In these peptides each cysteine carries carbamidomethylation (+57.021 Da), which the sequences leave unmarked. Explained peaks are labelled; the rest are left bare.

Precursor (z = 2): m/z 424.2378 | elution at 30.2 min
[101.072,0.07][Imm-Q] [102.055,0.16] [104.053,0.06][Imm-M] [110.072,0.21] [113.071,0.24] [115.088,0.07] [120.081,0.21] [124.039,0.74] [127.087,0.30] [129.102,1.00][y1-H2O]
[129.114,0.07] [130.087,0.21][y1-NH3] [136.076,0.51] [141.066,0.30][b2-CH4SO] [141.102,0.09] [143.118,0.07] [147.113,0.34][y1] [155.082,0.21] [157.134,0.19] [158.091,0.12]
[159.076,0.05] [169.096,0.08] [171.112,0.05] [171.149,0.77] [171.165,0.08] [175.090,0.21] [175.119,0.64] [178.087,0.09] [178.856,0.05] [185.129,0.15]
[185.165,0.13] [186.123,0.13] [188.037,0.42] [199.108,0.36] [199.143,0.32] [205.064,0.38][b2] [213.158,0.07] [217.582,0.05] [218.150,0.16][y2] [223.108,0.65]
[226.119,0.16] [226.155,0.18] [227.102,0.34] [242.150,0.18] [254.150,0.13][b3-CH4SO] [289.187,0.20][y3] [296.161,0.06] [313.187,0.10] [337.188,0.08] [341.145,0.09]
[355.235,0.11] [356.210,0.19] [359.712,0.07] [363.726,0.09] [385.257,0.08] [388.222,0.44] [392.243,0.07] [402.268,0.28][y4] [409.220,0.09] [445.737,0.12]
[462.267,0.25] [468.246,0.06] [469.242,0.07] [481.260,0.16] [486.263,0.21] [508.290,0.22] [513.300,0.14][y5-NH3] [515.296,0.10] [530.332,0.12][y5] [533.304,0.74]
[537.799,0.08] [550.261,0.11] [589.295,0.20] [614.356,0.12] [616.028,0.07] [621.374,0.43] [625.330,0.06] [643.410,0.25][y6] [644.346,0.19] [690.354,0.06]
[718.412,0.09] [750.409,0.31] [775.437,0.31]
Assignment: GM(ox)IQLAAK
Assignment confidence: fairly high
Next best: none close
Modifications: oxidation on M2
Molecular formula: C36H66N10O11S
Matched intensity: 21%
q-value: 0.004

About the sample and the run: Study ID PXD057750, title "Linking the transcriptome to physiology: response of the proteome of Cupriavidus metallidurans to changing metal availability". Material from Cupriavidus metallidurans CH34 was analysed. Sample conditions: medium: Tris-buffered mineral salt medium with sodium gluconate. For digestion, trypsin was used. Acquired on Orbitrap Exploris 480 with HCD.